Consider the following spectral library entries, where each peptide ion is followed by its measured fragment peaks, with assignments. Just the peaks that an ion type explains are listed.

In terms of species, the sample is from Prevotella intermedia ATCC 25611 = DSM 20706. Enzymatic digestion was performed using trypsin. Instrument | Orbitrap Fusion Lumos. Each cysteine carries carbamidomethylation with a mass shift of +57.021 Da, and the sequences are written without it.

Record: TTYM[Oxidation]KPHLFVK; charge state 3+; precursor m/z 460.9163
110.071 11 imm H
129.102 92 y1-H2O
130.086 81 y1-NH3
136.075 47 imm Y
147.113 41 y1
175.108 86 a2
203.102 45 b2
235.119 21 PH internal
246.181 34 y2
427.235 24 y10^3
476.294 26 y8-CH4SO^2
508.292 43 y8^2
557.823 45 y9-CH4SO^2
589.822 21 y9^2
740.445 100 y6
868.539 41 y7
Probability: 99%